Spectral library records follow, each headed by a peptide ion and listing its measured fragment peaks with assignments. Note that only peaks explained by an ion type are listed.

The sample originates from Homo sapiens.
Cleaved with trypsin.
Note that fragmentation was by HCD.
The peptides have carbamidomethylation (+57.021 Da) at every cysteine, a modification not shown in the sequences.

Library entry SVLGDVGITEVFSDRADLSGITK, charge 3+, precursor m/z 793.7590
120.082 11 imm(F)
129.101 8 y1-H2O
147.112 6 y1
159.112 100 a2
187.106 85 b2
188.107 10 b2 13C
215.139 6 IT internal
248.157 21 y2
282.180 12 b3-H2O
286.138 24 LGD internal
300.192 12 b3
329.148 13 GDVG internal
339.206 9 b4-H2O
385.208 8 VLGD internal
418.269 9 y4
454.231 13 b5-H2O
472.242 13 b5
553.292 11 b6-H2O
628.322 13 b7
704.875 32 y13 2+
731.717 38 y21 3+
769.405 13 y14 2+
819.920 31 y15 2+
876.458 15 y16 2+
895.963 21 y17-H2O 2+
904.977 94 y17 2+
954.513 32 y18 2+
1040.537 86 y20 2+
1097.071 68 y21 2+
Probability: 0.99